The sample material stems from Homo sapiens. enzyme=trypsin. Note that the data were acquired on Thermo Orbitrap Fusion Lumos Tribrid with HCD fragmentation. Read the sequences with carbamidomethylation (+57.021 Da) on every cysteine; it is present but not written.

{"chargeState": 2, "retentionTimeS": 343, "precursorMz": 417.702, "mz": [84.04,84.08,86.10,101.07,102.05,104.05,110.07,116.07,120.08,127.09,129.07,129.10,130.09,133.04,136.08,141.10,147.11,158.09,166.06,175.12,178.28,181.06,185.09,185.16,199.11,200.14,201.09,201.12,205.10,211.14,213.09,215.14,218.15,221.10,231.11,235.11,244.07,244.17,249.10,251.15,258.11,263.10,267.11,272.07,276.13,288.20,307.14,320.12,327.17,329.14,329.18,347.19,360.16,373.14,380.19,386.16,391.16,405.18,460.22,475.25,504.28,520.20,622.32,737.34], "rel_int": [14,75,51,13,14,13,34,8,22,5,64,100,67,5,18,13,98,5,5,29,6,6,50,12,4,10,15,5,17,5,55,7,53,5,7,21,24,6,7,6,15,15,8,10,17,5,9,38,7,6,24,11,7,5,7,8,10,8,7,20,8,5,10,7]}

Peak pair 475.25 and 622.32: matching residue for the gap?
The interval measures 147.07 and matches phenylalanine (F), residue mass 147.07.

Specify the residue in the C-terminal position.
K, that is, lysine.

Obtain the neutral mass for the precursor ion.
Neutral mass: 833.389 Da; formula: (m/z − 1.00728) × 2.

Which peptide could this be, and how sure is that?
PDFGAEAK (0.99)

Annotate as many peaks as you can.
84.04 imm. E-H2O | 84.08 imm. K-NH3 | 102.05 imm. E | 120.08 imm. F | 129.10 y1-H2O | 130.09 y1-NH3 | 147.11 y1 | 185.09 a2 | 200.14 y2-H2O | 201.12 y2-NH3 | 213.09 b2 | 218.15 y2 | 258.11 internal GAE | 276.13 internal FGA | 320.12 internal DFG | 329.14 internal GAEA | 329.18 y3-H2O | 347.19 y3 | 360.16 b3 | 391.16 internal DFGA | 405.18 internal FGAE | 475.25 y5 | 622.32 y6 | 737.34 y7

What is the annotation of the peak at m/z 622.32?
That peak, m/z 622.32, is y6: the last 6 residues (FGAEAK), charge 1+.

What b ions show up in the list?
b2 and b3.

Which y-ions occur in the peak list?
y1, y2, y3, y5, y6 and y7.

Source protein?
Serine protease 23 (PRSS23, O95084), residues 51 to 58.